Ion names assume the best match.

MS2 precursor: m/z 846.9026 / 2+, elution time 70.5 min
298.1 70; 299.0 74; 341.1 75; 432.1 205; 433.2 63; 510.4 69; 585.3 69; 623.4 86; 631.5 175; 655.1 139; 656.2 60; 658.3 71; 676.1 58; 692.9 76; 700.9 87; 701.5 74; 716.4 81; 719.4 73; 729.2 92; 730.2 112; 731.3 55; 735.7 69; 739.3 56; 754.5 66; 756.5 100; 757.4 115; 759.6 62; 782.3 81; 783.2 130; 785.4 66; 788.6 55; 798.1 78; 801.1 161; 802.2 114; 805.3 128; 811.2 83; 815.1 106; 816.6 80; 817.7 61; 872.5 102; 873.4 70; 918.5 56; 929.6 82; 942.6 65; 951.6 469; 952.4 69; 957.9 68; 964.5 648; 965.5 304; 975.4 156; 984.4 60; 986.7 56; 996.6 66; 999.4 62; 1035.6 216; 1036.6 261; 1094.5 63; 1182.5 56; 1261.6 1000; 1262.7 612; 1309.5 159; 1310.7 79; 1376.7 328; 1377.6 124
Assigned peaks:
m/z 623.4: y5
m/z 754.5: y6
m/z 964.5: y8
m/z 1035.6: y9
m/z 1261.6: y11
m/z 631.5: y11^2
m/z 1376.7: y12
m/z 432.1: b3
m/z 658.3: b5
m/z 729.2: b6
m/z 299.0: b2-18
m/z 433.2: b3+i
m/z 965.5: y8+i
m/z 1262.7: y11+i
m/z 1377.6: y12+i
Candidate peptides:
1. [+42.0106]-NC[+57.0215]DPEAPLMLYISK, 0.85
Modifications: acetylation on the N-terminus and carbamidomethylation on C2; Formula: C74H117N17O24S2; Calculated monoisotopic mass: 1691.7899 Da; Error: +0.5 ppm; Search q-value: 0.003; Source protein: Elongation factor 2 (TCDM_01229, V5DRS6); Location: 371-384

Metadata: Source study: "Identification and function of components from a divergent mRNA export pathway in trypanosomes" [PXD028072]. Sample organism: Trypanosoma cruzi Dm28c. Sample details: strain: Dm28c; genotype: wild type. The enzyme used for digestion was trypsin. Tandem mass spectra were obtained on LTQ Orbitrap XL ETD. Low-resolution MS/MS; allow 0.5 m/z on fragment masses.